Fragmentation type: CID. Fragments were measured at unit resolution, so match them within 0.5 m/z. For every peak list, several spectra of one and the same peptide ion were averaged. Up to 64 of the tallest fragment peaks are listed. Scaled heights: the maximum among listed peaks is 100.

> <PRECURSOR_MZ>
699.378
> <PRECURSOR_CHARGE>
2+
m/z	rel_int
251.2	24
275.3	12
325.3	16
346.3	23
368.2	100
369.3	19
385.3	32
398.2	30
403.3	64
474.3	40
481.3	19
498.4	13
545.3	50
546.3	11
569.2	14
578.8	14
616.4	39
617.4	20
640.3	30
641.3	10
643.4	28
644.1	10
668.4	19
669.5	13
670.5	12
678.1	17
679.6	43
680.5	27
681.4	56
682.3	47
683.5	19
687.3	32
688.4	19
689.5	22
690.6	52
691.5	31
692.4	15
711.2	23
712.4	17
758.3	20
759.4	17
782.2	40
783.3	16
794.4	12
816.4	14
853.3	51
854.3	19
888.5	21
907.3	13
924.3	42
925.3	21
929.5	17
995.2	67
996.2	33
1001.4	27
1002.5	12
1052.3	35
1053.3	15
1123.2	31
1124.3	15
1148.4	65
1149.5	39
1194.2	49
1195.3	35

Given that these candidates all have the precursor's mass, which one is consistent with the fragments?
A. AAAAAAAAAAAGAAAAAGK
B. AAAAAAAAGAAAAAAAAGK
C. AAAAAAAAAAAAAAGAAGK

Candidate C. Counting the matched b and y ions gives 13 for A, 7 for B and 19 for C.

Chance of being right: 0.99
Assigned peaks:
- 346.3: y(4)
- 403.3: y(5)
- 474.3: y(6)
- 545.3: y(7)
- 546.3: y(7) iso1
- 569.2: b(8)
- 616.4: y(8)
- 617.4: y(8) iso1
- 640.3: b(9)
- 641.3: b(9) iso1
- 687.3: y(9)
- 688.4: y(9) iso1
- 690.6: prec-H2O 2+
- 711.2: b(10)
- 758.3: y(10)
- 782.2: b(11)
- 783.3: b(11) iso1
- 853.3: b(12)
- 854.3: b(12) iso1
- 924.3: b(13)
- 925.3: b(13) iso1
- 995.2: b(14)
- 996.2: b(14) iso1
- 1052.3: b(15)
- 1053.3: b(15) iso1